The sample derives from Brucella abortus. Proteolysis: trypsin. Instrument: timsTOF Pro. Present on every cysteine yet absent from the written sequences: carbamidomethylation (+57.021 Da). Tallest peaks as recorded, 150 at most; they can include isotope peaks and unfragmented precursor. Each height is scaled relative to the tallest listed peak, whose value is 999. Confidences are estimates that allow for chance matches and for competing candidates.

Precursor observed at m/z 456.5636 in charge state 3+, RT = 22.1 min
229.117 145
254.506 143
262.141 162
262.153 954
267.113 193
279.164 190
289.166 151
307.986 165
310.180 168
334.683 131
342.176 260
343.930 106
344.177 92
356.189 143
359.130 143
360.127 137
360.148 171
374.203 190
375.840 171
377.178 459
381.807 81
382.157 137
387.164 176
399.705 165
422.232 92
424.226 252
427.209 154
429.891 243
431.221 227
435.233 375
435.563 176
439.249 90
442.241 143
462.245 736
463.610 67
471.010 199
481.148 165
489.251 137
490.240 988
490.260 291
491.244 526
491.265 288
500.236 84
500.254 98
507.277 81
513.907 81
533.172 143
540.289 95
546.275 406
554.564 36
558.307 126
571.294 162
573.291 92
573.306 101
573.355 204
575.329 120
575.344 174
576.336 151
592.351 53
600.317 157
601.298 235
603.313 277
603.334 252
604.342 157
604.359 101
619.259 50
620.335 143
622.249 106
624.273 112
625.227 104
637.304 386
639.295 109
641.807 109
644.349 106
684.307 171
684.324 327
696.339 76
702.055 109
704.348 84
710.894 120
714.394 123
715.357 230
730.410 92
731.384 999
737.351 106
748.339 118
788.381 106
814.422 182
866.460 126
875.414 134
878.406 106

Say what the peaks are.
262.153 y2, 377.178 y3, 490.260 y4, 637.304 y5, 490.240 b4, 603.334 b5, 731.384 b6, 878.406 b7, 360.148 y3-NH3, 748.339 y6-NH3, 344.177 b3-NH3, 814.422 b7-CH4SO, 462.245 a4, 575.329 a5, 435.233 parent-CH4SO^3, 435.563 parent-CH4SO^3+i, 491.244 b4+i, 604.342 b5+i

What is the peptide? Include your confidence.
FRGELQM(ox)LDSR
Match probability: 99%

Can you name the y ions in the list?
y2, y3, y4 and y5.

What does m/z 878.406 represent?
Ion b7 is the peak at m/z 878.406: the first 7 residues (FRGELQM), charge 1+.